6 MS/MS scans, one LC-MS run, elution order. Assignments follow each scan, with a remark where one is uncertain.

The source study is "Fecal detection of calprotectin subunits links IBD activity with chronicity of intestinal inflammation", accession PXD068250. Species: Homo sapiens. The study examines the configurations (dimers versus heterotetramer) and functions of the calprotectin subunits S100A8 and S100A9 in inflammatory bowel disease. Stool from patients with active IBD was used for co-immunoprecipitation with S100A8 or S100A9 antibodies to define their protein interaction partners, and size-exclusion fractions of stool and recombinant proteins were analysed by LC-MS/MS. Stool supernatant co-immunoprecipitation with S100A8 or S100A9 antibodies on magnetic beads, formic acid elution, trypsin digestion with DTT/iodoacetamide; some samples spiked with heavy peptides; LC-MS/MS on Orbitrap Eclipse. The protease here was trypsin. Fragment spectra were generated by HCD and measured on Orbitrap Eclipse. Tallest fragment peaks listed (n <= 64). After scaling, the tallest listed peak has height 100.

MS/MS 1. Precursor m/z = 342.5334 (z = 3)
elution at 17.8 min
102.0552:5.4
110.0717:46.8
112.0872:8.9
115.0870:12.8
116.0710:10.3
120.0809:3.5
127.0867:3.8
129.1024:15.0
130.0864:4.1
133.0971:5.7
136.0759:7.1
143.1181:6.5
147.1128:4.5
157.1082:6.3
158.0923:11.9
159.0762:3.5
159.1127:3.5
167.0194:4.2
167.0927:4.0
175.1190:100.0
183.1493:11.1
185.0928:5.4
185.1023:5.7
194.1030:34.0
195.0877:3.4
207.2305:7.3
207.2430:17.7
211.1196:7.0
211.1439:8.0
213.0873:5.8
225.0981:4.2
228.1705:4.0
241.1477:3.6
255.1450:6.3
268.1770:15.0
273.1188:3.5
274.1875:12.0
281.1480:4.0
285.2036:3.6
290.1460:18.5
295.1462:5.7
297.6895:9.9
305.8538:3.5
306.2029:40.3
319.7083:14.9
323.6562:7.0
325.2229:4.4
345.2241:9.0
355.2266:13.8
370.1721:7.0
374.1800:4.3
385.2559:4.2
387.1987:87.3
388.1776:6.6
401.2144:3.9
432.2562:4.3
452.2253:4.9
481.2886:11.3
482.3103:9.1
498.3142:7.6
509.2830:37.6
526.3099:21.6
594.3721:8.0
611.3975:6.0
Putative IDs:
  KRPSGIPDR, very strong, 99%
Calculated mass: 1024.5778 Da | Cleavages seen: 5 of 8 | Protein match: Immunoglobulin lambda variable 1-51 (IGLV1-51, P01701)
Annotation: 112.0872 is R-NH3 immonium, 157.1082 is y1-H2O, 158.0923 is y1-NH3, 175.1190 is y1, 183.1493 is internal-IP-CO, 185.0928 is internal-PS, 194.1030 is y3 2+, 211.1439 is internal-IP, 213.0873 is internal-PD, 255.1450 is b5-NH3 2+, 268.1770 is b2-NH3, 273.1188 is y2-NH3, 285.2036 is b2, 290.1460 is y2, 370.1721 is y3-NH3, 387.1987 is y3, 498.3142 is a5, 509.2830 is b5-NH3, 526.3099 is b5

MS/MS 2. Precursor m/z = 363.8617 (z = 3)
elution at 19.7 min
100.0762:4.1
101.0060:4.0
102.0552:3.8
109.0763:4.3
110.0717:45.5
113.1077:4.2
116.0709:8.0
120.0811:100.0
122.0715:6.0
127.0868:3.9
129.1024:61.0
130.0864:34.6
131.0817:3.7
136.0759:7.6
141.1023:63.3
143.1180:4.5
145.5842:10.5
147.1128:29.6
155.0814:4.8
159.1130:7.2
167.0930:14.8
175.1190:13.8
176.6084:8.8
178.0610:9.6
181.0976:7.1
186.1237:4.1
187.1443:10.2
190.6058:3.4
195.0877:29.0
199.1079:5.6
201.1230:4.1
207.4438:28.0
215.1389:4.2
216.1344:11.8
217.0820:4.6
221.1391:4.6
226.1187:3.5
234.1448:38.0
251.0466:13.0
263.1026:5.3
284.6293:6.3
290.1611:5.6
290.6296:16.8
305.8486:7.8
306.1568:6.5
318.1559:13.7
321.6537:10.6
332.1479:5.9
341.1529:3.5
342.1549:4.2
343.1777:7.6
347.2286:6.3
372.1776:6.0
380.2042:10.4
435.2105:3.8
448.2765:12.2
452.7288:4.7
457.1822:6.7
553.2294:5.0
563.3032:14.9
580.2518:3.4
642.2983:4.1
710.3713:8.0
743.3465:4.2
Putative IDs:
  (cam)-KGHFDTLSK, weak, 40%
  K(cam)GHFDTLSK, very weak, 25%
  KGH(cam)FDTLSK, very weak, 10%
Annotation, taking the likeliest candidate: 110.0717 is H immonium, 120.0811 is F immonium, 129.1024 is y1-H2O, 130.0864 is y1-NH3, 147.1128 is y1, 167.0930 is internal-GH-CO, 186.1237 is b1, 187.1443 is internal-TL-CO, 190.6058 is b3 2+, 195.0877 is internal-GH, 201.1230 is internal-LS, 215.1389 is internal-TL, 216.1344 is y2-H2O, 217.0820 is internal-DT, 226.1187 is b2-NH3, 234.1448 is y2, 263.1026 is internal-FD, 321.6537 is b5 2+, 342.1549 is internal-GHF, 347.2286 is y3, 372.1776 is b6 2+, 380.2042 is b3, 448.2765 is y4, 452.7288 is y8 2+, 457.1822 is internal-GHFD, 563.3032 is y5, 642.2983 is b5, 710.3713 is y6, 743.3465 is b6

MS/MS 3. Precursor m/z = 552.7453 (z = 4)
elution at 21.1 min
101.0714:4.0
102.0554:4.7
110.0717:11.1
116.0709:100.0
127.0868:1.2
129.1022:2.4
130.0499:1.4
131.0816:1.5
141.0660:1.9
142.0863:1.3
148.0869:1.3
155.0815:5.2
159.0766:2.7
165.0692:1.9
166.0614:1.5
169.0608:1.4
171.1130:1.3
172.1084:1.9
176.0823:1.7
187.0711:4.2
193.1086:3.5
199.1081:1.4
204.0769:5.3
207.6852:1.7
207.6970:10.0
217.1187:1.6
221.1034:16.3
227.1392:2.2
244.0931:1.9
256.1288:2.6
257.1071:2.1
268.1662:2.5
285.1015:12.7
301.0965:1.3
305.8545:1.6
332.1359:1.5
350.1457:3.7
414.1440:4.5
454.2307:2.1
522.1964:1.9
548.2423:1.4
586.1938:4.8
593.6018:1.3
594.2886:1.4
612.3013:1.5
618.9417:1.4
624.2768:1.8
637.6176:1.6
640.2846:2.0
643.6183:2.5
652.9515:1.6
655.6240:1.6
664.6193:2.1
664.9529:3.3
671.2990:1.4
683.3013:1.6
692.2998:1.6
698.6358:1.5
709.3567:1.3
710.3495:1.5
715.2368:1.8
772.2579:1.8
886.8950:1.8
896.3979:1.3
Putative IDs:
  M(ox)HEGDEGP(ox)GHHHKPGLGEGTP, very weak, 20%
  M(ox)HEGDEGPGHHHKP(ox)GLGEGTP, very weak, 10%
  MH(ox)EGDEGP(ox)GHHHKPGLGEGTP, very weak, 5%
Annotation, taking the likeliest candidate: 102.0554 is E immonium, 110.0717 is H immonium, 116.0709 is y1, 127.0868 is internal-PG-CO, 131.0816 is internal-GT-CO, 141.0660 is internal-GT-H2O, 155.0815 is internal-PG, 159.0766 is internal-GT, 169.0608 is internal-EG-H2O, 171.1130 is internal-GL, 187.0711 is internal-EG, 199.1081 is y2-H2O, 217.1187 is y2, 221.1034 is b2-CH4SO, 244.0931 is internal-GEG, 256.1288 is y3-H2O, 257.1071 is a2, 268.1662 is internal-PGL, 285.1015 is b2, 350.1457 is b3-CH4SO, 414.1440 is b3, 454.2307 is internal-PGLGE, 522.1964 is b5-CH4SO, 548.2423 is parent-H2O 4+, 586.1938 is b5, 612.3013 is y7-H2O, 664.6193 is b19 3+, 664.9529 is b19 3+ isotope, 709.3567 is y8-H2O, 710.3495 is y14-NH3 2+, 715.2368 is b6, 772.2579 is b7

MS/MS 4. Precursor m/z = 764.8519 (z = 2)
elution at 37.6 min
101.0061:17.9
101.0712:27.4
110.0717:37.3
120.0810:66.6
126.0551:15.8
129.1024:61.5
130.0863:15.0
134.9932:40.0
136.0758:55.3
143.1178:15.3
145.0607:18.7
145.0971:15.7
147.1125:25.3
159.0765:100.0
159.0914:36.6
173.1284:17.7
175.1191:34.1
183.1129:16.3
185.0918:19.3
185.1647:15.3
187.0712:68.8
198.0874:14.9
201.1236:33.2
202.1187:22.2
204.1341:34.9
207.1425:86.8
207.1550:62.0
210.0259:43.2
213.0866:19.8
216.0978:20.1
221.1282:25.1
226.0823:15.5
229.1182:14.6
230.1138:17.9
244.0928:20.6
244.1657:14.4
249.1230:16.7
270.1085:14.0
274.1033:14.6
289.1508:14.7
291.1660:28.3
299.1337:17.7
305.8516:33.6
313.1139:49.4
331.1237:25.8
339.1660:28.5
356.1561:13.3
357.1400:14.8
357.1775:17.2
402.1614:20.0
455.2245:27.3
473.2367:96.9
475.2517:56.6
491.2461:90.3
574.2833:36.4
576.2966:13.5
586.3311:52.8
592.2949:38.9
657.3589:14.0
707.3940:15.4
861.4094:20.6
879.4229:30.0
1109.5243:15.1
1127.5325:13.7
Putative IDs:
  DASGATFTWTP(ox)SSGK, weak, 50%
  DASGATFTW(ox)TPSSGK, very weak, 25%
Annotation, taking the likeliest candidate: 120.0810 is F immonium, 129.1024 is y1-H2O, 130.0863 is y1-NH3, 145.0607 is internal-SG, 147.1125 is y1, 159.0765 is a2, 159.0914 is W immonium, 187.0712 is b2, 198.0874 is internal-ASG-H2O, 204.1341 is y2, 216.0978 is internal-ASG, 221.1282 is internal-TF-CO, 230.1138 is internal-GAT, 249.1230 is internal-TF, 274.1033 is b3, 291.1660 is y3, 313.1139 is b4-H2O, 331.1237 is b4, 402.1614 is b5, 473.2367 is y5-H2O, 491.2461 is y5, 574.2833 is y6-H2O, 592.2949 is y6, 861.4094 is y8-H2O, 879.4229 is y8, 1109.5243 is y10-H2O, 1127.5325 is y10

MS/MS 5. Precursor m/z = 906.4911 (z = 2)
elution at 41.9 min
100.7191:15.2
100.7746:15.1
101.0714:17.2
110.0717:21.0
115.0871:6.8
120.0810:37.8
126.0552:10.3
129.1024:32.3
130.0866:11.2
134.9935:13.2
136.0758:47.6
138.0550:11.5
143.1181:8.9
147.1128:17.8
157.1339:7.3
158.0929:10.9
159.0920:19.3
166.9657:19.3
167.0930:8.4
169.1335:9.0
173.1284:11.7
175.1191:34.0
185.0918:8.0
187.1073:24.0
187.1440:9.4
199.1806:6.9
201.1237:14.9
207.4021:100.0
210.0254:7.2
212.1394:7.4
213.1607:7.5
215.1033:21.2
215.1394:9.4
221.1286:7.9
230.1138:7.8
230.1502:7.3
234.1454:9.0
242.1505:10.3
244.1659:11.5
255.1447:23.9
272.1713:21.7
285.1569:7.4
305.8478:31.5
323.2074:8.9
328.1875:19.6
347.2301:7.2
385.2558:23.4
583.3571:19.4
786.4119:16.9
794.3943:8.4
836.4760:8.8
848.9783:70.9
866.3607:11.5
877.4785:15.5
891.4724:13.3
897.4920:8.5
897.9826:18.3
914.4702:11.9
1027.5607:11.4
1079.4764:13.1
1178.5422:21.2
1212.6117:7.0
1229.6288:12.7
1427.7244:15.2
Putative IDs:
  DVLVRW(ox)LQGSQELPR, strong, 90%
Calculated mass: 1810.9690 Da | Cleavages seen: 10 of 14
Annotation: 101.0714 is Q immonium, 158.0929 is y1-NH3, 159.0920 is W immonium, 175.1191 is y1, 187.1073 is a2, 215.1033 is b2, 255.1447 is y2-NH3, 272.1713 is y2, 328.1875 is b3, 385.2558 is y3, 583.3571 is b5, 786.4119 is y7, 848.9783 is y14 2+, 897.4920 is parent-H2O 2+, 897.9826 is parent-NH3 2+, 914.4702 is y8, 1027.5607 is y9, 1212.6117 is y10-NH3, 1229.6288 is y10, 1427.7244 is b12

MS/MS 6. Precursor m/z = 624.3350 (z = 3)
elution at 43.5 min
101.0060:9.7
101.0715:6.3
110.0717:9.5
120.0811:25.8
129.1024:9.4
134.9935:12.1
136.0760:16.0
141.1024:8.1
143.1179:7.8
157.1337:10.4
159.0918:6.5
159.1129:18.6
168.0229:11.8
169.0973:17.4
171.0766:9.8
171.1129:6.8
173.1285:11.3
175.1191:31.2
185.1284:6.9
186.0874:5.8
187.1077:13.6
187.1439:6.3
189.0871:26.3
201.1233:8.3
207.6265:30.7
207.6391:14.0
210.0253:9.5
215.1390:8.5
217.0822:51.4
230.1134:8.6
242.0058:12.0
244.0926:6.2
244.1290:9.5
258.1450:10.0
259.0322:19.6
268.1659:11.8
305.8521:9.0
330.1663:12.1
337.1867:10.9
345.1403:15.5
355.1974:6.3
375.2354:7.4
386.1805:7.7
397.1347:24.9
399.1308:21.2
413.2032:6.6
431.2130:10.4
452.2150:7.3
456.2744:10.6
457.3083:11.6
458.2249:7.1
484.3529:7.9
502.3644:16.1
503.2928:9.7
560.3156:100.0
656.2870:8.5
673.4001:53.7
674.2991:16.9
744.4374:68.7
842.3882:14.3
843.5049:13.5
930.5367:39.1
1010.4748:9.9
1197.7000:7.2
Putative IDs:
  SELTQDPAVSVALGQTVR, very strong, 99%
Calculated mass: 1869.9796 Da | Cleavages seen: 13 of 17 | Protein match: Immunoglobulin lambda variable 3-19 (IGLV3-19, P01714)
Annotation: 101.0715 is Q immonium, 141.1024 is internal-PA-CO, 143.1179 is internal-AV-CO, 157.1337 is internal-AL-CO, 159.1129 is internal-VS-CO, 169.0973 is internal-PA, 171.1129 is internal-AV, 173.1285 is internal-TV-CO, 175.1191 is y1, 185.1284 is internal-AL, 186.0874 is internal-GQ, 187.1077 is internal-VS, 187.1439 is internal-LT-CO, 189.0871 is a2, 201.1233 is internal-TV, 215.1390 is internal-LT, 217.0822 is b2, 230.1134 is internal-TQ, 244.0926 is internal-QD, 258.1450 is internal-AVS, 268.1659 is internal-PAV, 330.1663 is b3, 345.1403 is internal-TQD, 355.1974 is internal-PAVS, 375.2354 is y3, 413.2032 is b4-H2O, 431.2130 is b4, 458.2249 is internal-LTQD, 503.2928 is y4, 560.3156 is y5, 656.2870 is b6-H2O, 673.4001 is y6, 674.2991 is b6, 744.4374 is y7, 842.3882 is b8, 843.5049 is y8, 930.5367 is y9, 1010.4748 is b10-H2O, 1197.7000 is y12